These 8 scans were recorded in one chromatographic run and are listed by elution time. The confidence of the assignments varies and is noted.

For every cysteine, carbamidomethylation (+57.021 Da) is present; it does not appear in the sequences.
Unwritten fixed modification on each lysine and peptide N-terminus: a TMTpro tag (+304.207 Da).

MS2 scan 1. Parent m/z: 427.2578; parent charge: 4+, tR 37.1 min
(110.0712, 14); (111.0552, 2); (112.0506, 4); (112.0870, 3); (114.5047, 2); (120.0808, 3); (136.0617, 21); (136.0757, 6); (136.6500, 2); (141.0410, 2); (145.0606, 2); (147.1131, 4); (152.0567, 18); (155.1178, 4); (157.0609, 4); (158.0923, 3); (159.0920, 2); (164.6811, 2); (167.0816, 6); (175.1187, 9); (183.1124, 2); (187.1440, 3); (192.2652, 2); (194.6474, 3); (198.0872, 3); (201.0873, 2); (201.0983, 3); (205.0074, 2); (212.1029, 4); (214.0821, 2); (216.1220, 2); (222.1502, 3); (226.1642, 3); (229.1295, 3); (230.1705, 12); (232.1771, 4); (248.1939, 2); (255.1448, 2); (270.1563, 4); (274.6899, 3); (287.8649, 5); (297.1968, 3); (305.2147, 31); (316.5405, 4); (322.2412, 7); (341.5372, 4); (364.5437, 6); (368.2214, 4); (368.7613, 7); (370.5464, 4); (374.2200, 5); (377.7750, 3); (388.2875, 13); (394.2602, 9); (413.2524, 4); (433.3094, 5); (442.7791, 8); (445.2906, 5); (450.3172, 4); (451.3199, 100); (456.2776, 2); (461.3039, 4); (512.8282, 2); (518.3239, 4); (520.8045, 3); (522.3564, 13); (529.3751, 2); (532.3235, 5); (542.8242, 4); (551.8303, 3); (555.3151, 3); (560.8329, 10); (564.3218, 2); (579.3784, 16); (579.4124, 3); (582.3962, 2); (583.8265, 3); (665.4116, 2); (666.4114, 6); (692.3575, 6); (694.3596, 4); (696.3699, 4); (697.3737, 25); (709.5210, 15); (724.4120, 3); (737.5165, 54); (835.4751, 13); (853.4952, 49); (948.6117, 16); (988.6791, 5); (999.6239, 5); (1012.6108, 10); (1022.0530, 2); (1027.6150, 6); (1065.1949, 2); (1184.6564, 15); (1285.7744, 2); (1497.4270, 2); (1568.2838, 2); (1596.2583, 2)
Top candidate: KM(ox)SS(-h2o)SGAK
Estimated probability: 0.55
Also possible: KM(ox)S(-h2o)SSGAK (confidence 0.30)
Matched peaks (best match):
* 214.0821 = int. S(-h2o)SG
* 226.1642 = y1++
* 305.2147 = intact tag
* 368.2214 = y5++
* 433.3094 = y1-H2O
* 442.7791 = b2++
* 451.3199 = y1
* 520.8045 = b4++
* 522.3564 = y2
* 555.3151 = b5-H2O++
* 564.3218 = b5++
* 579.3784 = y3
* 583.8265 = b6-H2O++
* 666.4114 = y4
* 709.5210 = a1
* 737.5165 = b1
* 1184.6564 = b6

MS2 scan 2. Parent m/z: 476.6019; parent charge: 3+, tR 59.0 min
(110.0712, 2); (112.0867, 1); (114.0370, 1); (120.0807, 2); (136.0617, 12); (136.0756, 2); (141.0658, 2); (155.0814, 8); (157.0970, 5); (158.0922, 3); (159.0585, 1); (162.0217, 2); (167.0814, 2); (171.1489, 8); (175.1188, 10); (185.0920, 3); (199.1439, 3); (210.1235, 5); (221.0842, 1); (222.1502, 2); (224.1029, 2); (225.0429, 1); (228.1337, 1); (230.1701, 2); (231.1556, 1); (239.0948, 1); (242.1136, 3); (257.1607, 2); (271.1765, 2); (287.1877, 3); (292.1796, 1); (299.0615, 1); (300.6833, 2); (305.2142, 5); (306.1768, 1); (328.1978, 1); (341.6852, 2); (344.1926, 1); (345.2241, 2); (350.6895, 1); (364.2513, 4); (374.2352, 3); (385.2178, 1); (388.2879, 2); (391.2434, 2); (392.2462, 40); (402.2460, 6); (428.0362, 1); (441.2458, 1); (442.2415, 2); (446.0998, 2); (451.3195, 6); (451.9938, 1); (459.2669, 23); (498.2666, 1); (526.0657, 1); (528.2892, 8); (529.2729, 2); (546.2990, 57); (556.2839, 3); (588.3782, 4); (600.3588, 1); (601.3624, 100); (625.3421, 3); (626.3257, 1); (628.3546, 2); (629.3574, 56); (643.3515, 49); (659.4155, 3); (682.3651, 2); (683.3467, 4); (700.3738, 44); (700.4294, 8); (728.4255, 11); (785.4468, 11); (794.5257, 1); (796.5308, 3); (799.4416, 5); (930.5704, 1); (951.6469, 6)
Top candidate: SPS(-h2o)AVGPSGGGLR
Estimated probability: 0.85
Also possible: another sequence or form (confidence 0.15)
Mass error: -1.0 ppm
Matched peaks:
* 112.0867 = imm. R-NH3
* 141.0658 = int. S(-h2o)A
* 155.0814 = int. GP
* 157.0970 = int. VG
* 158.0922 = y1-NH3
* 167.0814 = int. PS(-h2o)
* 175.1188 = y1
* 185.0920 = int. PS
* 224.1029 = int. GPS-H2O
* 228.1337 = int. AVG
* 242.1136 = int. GPS
* 271.1765 = y2-NH3
* 305.2142 = intact tag
* 328.1978 = y3-NH3
* 341.6852 = y8-H2O++
* 345.2241 = y3
* 350.6895 = y8++
* 364.2513 = a1
* 385.2178 = y4-NH3
* 392.2462 = b1
* 402.2460 = y4
* 442.2415 = y5-NH3
* 459.2669 = y5
* 528.2892 = y6-H2O
* 529.2729 = y6-NH3
* 546.2990 = y6
* 601.3624 = a4
* 625.3421 = y7-H2O
* 626.3257 = y7-NH3
* 629.3574 = b4
* 643.3515 = y7
* 682.3651 = y8-H2O
* 683.3467 = y8-NH3
* 700.3738 = y8
* 700.4294 = a5
* 728.4255 = b5
* 785.4468 = b6
* 799.4416 = y9

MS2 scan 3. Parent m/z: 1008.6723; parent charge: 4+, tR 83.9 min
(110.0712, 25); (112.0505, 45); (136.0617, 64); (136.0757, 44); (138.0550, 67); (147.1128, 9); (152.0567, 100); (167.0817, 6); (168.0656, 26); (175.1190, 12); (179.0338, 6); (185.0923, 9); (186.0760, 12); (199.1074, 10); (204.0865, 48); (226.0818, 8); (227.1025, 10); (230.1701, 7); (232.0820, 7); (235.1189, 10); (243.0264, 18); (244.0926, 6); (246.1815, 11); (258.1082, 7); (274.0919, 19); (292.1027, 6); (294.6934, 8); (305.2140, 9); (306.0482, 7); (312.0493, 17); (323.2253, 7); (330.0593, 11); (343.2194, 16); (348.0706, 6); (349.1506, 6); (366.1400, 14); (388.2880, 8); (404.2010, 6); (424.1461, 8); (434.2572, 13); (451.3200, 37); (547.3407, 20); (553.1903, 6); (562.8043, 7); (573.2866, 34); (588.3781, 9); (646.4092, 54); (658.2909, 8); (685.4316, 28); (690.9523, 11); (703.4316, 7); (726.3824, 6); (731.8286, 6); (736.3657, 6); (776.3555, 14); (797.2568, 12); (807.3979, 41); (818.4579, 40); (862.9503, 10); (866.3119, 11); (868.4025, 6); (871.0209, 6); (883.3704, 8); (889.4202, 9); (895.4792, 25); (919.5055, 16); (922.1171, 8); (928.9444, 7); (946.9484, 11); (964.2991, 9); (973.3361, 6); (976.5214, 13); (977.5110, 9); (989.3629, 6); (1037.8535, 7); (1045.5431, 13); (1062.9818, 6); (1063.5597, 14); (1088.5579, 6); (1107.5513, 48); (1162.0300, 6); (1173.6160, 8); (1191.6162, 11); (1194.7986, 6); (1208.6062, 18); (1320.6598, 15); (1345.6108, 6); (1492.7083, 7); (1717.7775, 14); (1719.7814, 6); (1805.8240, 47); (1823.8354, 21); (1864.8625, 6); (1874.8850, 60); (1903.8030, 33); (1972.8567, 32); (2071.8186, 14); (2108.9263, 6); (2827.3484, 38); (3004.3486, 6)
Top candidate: ELVGDTGSQEGDNEQPS(ph)GS(ph)EAEEDPSAS(ph)PHK
Estimated probability: 0.55
Also possible: ELVGDTGSQEGDNEQPS(ph)GS(ph)EAEEDPS(ph)ASPHK (confidence 0.40)
Matched peaks (best match):
* 110.0712 = imm. H
* 294.6934 = y2++
* 305.2140 = intact tag
* 343.2194 = y3++
* 434.2572 = b1
* 451.3200 = y1
* 547.3407 = b2
* 562.8043 = y8-H3PO4++
* 588.3781 = y2
* 646.4092 = b3
* 685.4316 = y3
* 703.4316 = b4
* 731.8286 = y10-H2O++
* 776.3555 = y11++
* 818.4579 = b5
* 919.5055 = b6
* 976.5214 = b7
* 1045.5431 = b8-H2O
* 1063.5597 = b8
* 1107.5513 = y7
* 1173.6160 = b9-H2O
* 1191.6162 = b9
* 1320.6598 = b10
* 1492.7083 = b12
* 1717.7775 = b14-H2O

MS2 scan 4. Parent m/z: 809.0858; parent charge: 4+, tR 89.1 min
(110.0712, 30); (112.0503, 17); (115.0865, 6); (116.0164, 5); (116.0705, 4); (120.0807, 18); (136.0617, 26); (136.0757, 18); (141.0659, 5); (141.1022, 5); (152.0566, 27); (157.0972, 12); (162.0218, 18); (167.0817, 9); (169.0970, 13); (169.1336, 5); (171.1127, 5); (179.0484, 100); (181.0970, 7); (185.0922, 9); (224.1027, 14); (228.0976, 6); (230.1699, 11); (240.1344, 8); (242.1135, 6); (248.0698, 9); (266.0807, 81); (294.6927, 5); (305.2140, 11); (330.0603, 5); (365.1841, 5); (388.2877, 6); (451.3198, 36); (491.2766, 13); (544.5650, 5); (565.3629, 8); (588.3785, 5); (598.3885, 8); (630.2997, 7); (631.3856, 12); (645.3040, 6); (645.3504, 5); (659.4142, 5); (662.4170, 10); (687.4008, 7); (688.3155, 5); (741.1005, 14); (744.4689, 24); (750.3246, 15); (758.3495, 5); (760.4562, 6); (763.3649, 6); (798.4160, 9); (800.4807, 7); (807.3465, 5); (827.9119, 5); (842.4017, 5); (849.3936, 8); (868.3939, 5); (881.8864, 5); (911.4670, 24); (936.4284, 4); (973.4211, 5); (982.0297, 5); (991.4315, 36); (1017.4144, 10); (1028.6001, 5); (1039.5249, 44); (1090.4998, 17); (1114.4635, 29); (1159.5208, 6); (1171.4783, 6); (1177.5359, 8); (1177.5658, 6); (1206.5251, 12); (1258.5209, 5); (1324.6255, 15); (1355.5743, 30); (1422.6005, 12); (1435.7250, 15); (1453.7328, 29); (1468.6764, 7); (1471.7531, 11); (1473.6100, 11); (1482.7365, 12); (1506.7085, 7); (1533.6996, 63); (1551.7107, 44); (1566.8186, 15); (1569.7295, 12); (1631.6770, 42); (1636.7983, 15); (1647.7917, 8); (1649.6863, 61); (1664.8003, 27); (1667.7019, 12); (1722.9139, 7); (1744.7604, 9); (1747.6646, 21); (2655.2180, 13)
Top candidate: S(ph)RTLS(ph)QS(ph)SESGTLPSGPPGHTMEVSC
Estimated probability: 0.35
Also possible: SRT(ph)LS(ph)QS(ph)SESGTLPSGPPGHTMEVSC (confidence 0.25); S(ph)RTLS(ph)QSS(ph)ESGTLPSGPPGHTMEVSC (confidence 0.15); SRT(ph)LS(ph)QSS(ph)ESGTLPSGPPGHTMEVSC (confidence 0.10)
Matched peaks (best match):
* 110.0712 = imm. H
* 179.0484 = y1
* 224.1027 = int. PSG-H2O
* 242.1135 = int. PSG
* 248.0698 = y2-H2O
* 266.0807 = y2
* 305.2140 = intact tag
* 365.1841 = b3++
* 631.3856 = b3-H3PO4
* 744.4689 = b4-H3PO4
* 911.4670 = b5-H3PO4
* 991.4315 = b5-H2O
* 1017.4144 = y9
* 1039.5249 = b6-H3PO4
* 1114.4635 = y10
* 1171.4783 = y11
* 1206.5251 = b7-H3PO4
* 1258.5209 = y12
* 1355.5743 = y13
* 1422.6005 = b9-H3PO4
* 1551.7107 = y15-H2O
* 1667.7019 = b12-H3PO4
* 1747.6646 = b12-H2O

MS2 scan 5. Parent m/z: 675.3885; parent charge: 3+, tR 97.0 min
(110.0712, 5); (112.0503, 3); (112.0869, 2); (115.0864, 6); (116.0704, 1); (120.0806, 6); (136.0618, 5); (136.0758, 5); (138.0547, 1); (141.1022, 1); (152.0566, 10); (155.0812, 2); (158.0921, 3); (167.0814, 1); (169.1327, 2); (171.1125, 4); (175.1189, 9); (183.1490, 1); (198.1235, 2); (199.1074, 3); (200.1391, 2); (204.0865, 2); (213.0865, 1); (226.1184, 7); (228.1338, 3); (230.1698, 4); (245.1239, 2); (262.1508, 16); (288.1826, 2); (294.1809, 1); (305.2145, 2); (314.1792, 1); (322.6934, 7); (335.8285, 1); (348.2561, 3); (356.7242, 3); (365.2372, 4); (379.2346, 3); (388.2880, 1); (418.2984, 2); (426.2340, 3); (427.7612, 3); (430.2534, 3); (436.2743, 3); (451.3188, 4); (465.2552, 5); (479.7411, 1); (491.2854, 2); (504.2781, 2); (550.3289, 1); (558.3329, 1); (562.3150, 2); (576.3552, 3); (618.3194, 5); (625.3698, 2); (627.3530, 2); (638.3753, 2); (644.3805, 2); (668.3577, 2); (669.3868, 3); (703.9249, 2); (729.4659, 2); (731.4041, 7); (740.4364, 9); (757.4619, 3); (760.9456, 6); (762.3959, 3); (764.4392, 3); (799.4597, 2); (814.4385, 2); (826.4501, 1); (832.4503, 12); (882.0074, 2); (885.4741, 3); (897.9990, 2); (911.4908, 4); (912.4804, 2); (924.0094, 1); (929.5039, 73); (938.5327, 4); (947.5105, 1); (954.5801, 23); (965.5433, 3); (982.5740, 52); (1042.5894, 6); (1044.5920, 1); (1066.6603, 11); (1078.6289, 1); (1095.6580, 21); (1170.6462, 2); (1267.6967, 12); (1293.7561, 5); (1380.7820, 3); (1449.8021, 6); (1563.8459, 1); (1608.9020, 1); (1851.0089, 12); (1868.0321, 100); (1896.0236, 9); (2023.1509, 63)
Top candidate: RNS(-h2o)LPQIPTLNLESR
Estimated probability: 0.90
Mass error: -3.1 ppm
Matched peaks:
* 112.0869 = imm. R-NH3
* 158.0921 = y1-NH3
* 171.1125 = int. PT-CO
* 175.1189 = y1
* 198.1235 = int. PQ-CO
* 199.1074 = int. PT
* 200.1391 = int. LN-CO
* 226.1184 = int. PQ
* 228.1338 = int. LN
* 245.1239 = y2-NH3
* 262.1508 = y2
* 288.1826 = b2++
* 305.2145 = intact tag
* 314.1792 = b3-NH3++
* 322.6934 = b3++
* 379.2346 = b4++
* 426.2340 = int. PTLN
* 427.7612 = b5++
* 465.2552 = y8++
* 504.2781 = y4
* 558.3329 = b2-NH3
* 618.3194 = y5
* 627.3530 = b3-NH3
* 638.3753 = b9-H2O++
* 644.3805 = b3
* 668.3577 = int. PTLNLE
* 669.3868 = precursor-H2O+++
* 703.9249 = b10++
* 729.4659 = a4
* 731.4041 = y6
* 740.4364 = b4-NH3
* 757.4619 = b4
* 760.9456 = b11++
* 814.4385 = y7-H2O
* 832.4503 = y7
* 882.0074 = b13++
* 911.4908 = y8-H2O
* 912.4804 = y8-NH3
* 929.5039 = y8
* 954.5801 = a6
* 965.5433 = b6-NH3
* 982.5740 = b6
* 1042.5894 = y9
* 1078.6289 = b7-NH3
* 1095.6580 = b7
* 1170.6462 = y10
* 1267.6967 = y11
* 1293.7561 = b9
* 1380.7820 = y12
* 1449.8021 = y13
* 1563.8459 = y14

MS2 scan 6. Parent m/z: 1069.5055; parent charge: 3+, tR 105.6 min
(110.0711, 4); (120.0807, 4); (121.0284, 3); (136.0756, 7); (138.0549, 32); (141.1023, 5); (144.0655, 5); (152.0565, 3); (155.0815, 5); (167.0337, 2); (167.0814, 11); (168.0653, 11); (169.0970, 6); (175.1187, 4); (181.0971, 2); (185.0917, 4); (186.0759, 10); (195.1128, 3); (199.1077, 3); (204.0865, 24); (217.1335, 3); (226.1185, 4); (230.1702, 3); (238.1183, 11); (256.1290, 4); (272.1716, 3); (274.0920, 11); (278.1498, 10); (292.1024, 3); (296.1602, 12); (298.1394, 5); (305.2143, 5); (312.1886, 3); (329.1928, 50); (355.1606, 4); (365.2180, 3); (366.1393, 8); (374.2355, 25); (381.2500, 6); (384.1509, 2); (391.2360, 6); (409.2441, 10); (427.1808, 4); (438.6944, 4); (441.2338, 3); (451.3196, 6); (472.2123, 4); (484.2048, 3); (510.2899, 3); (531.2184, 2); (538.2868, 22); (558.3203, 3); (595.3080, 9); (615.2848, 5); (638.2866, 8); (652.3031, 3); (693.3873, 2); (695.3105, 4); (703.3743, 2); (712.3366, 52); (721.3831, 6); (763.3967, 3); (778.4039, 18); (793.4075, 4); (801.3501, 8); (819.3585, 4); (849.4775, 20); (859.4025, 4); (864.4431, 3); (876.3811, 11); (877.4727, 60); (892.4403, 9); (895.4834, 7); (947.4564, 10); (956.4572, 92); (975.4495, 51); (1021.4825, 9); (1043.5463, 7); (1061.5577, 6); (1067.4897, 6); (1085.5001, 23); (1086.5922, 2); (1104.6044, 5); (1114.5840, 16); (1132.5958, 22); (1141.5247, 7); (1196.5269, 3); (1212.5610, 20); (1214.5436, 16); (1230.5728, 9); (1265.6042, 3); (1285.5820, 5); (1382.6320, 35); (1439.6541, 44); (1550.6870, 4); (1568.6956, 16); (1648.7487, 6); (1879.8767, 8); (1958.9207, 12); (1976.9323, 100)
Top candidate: S(ph)PSYGVPSAPPTLEGPAEEPFPGGGDGPR
Estimated probability: 0.99
Mass error: +0.5 ppm
Matched peaks:
* 120.0807 = imm. F
* 136.0756 = imm. Y
* 141.1023 = int. AP-CO
* 155.0815 = int. GP
* 167.0814 = int. PS-H2O
* 169.0970 = int. AP
* 175.1187 = y1
* 181.0971 = int. PT-H2O
* 185.0917 = int. PS
* 195.1128 = int. PP
* 199.1077 = int. PT
* 226.1185 = int. GPA
* 238.1183 = int. PSA-H2O
* 256.1290 = int. PSA
* 272.1716 = y2
* 278.1498 = int. PPT-H2O
* 296.1602 = int. PPT
* 298.1394 = int. PAE
* 305.2143 = intact tag
* 312.1886 = int. PTL
* 329.1928 = y3
* 355.1606 = int. EGPA
* 384.1509 = int. PGGGD
* 409.2441 = int. PPTL
* 427.1808 = int. PAEE
* 441.2338 = int. PTLE
* 472.2123 = b1
* 538.2868 = int. PPTLE
* 558.3203 = b3-H3PO4
* 595.3080 = int. PPTLEG
* 615.2848 = y7
* 638.2866 = b3-H2O
* 695.3105 = y8-NH3
* 712.3366 = y8
* 721.3831 = b4-H3PO4
* 778.4039 = b5-H3PO4
* 801.3501 = b4-H2O
* 819.3585 = b4
* 859.4025 = y9
* 876.3811 = b5
* 877.4727 = b6-H3PO4
* 947.4564 = a6
* 956.4572 = y10
* 975.4495 = b6
* 1061.5577 = b8-H3PO4
* 1067.4897 = y11-H2O
* 1085.5001 = y11
* 1132.5958 = b9-H3PO4
* 1141.5247 = b8-H2O
* 1196.5269 = y12-H2O
* 1212.5610 = b9-H2O
* 1214.5436 = y12
* 1230.5728 = b9
* 1285.5820 = y13
* 1382.6320 = y14
* 1439.6541 = y15
* 1550.6870 = y16-H2O
* 1568.6956 = y16
* 1879.8767 = y19
* 1958.9207 = y20-H2O
* 1976.9323 = y20

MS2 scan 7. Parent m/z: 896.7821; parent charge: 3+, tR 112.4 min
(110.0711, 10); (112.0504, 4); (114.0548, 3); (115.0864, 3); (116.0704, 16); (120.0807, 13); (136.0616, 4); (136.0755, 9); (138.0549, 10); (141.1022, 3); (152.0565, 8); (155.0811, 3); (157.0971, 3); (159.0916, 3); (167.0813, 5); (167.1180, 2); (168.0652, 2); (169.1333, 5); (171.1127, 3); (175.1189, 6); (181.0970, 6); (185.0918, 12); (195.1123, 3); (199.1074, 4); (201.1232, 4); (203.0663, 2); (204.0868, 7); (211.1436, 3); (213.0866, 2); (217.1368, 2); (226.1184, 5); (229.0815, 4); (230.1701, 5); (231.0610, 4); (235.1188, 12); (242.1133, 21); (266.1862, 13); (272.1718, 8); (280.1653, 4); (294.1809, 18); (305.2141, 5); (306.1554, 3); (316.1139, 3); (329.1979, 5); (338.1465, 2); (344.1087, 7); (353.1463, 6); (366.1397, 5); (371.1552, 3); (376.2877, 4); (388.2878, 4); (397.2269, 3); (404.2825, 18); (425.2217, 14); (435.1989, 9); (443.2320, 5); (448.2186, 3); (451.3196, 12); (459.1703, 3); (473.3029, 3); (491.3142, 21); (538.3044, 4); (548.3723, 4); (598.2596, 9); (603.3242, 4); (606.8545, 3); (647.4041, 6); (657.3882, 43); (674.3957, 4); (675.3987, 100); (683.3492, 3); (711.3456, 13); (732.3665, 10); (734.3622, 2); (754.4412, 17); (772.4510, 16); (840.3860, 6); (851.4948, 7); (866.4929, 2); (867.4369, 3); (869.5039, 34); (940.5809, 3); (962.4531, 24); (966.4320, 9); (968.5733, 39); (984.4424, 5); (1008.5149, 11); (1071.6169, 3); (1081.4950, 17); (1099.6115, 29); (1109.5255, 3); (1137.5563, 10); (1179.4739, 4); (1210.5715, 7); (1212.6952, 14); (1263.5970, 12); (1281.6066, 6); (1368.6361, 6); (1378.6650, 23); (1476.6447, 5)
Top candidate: VSPSPPVMIPTVPHAEYIEGS(ph)P
Estimated probability: 0.98
Mass error: +0.1 ppm
Matched peaks:
* 110.0711 = imm. H
* 116.0704 = y1
* 136.0755 = imm. Y
* 167.1180 = int. PP-CO
* 171.1127 = int. PT-CO
* 181.0970 = int. PT-H2O
* 185.0918 = y2-H3PO4
* 195.1123 = int. PP
* 199.1074 = int. PT
* 201.1232 = int. TV
* 211.1436 = int. IP
* 235.1188 = int. PH
* 242.1133 = y3-H3PO4
* 294.1809 = int. PPV
* 305.2141 = intact tag
* 306.1554 = int. PHA
* 338.1465 = int. HAE
* 371.1552 = y4-H3PO4
* 376.2877 = a1
* 404.2825 = b1
* 425.2217 = int. PPVM
* 435.1989 = int. PHAE
* 443.2320 = int. MIPT
* 473.3029 = b2-H2O
* 491.3142 = b2
* 538.3044 = int. PPVMI
* 598.2596 = int. PHAEY
* 603.3242 = int. PTVPHA
* 647.4041 = a4
* 657.3882 = b4-H2O
* 675.3987 = b4
* 711.3456 = int. PHAEYI
* 754.4412 = b5-H2O
* 772.4510 = b5
* 851.4948 = b6-H2O
* 869.5039 = b6
* 940.5809 = a7
* 968.5733 = b7
* 984.4424 = y9-H3PO4
* 1071.6169 = a8
* 1081.4950 = y10-H3PO4
* 1099.6115 = b8
* 1179.4739 = y10
* 1212.6952 = b9
* 1281.6066 = y12-H3PO4
* 1378.6650 = y13-H3PO4
* 1476.6447 = y13

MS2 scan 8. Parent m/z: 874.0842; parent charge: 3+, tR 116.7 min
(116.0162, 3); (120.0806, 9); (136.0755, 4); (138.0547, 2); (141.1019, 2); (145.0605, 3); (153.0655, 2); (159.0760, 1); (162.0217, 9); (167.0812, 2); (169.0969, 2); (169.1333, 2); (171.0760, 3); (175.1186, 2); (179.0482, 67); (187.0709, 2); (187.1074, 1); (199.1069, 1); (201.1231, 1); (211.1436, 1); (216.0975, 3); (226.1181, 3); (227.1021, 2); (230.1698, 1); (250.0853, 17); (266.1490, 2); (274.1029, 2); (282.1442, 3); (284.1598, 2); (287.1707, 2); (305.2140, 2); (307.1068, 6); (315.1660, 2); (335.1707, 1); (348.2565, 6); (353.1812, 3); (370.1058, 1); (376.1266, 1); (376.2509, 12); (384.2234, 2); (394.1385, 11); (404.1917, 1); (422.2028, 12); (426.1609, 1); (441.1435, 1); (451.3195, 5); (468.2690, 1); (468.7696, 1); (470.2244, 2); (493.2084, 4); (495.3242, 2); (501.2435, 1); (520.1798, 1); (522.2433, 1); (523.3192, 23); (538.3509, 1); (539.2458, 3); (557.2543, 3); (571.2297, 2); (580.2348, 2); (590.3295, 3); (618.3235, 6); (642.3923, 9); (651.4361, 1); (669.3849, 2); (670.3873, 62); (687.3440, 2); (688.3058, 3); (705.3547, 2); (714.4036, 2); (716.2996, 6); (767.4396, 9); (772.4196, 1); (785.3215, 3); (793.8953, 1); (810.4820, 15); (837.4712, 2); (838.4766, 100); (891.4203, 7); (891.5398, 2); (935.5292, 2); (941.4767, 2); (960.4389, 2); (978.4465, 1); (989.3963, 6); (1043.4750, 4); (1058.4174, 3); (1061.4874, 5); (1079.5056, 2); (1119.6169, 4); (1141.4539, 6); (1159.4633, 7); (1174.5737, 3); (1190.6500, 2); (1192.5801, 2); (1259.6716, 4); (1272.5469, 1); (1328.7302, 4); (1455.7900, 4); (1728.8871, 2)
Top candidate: AFFPAPPSAS(ph)PVSGESTIVSGAC
Estimated probability: 0.80
Also possible: AFFPAPPSASPVS(ph)GESTIVSGAC (confidence 0.10)
Matched peaks (best match):
* 120.0806 = imm. F
* 141.1019 = int. PA-CO
* 145.0605 = int. SG
* 159.0760 = int. SA
* 169.0969 = int. PA
* 179.0482 = y1
* 187.0709 = int. GE
* 187.1074 = int. VS
* 216.0975 = int. SGA
* 250.0853 = y2
* 266.1490 = int. PAP
* 274.1029 = int. SGE
* 282.1442 = int. PPS
* 284.1598 = int. PVS
* 305.2140 = intact tag
* 307.1068 = y3
* 315.1660 = int. VSGA
* 348.2565 = a1
* 353.1812 = int. APPS
* 376.1266 = y4-H2O
* 376.2509 = b1
* 394.1385 = y4
* 470.2244 = int. PVSGE
* 493.2084 = y5
* 495.3242 = a2
* 520.1798 = int. PPSAS(ph)
* 523.3192 = b2
* 557.2543 = int. PVSGES
* 642.3923 = a3
* 670.3873 = b3
* 767.4396 = b4
* 810.4820 = a5
* 838.4766 = b5
* 935.5292 = b6
* 1119.6169 = b8
* 1190.6500 = b9
* 1259.6716 = b10-H3PO4
* 1455.7900 = b12-H3PO4
* 1728.8871 = b15-H3PO4

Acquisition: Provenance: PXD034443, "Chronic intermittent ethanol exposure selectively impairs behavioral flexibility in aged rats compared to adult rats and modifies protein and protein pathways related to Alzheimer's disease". Derived from Rattus norvegicus. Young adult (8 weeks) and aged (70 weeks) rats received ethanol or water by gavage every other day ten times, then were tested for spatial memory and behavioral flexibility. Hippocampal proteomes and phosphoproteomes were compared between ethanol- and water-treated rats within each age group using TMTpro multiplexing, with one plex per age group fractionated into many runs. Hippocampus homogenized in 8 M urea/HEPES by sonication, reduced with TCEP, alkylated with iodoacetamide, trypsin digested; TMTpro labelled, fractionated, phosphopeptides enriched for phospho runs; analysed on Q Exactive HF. Recorded for this sample: material: hippocampus; time: young adult (8 weeks old at start); extract: phosphopeptide enrichment; tmt mix: ethanol gavage and water gavage rats; fraction: 10. The digesting enzyme was trypsin. Mass spectrometer: Q Exactive HF.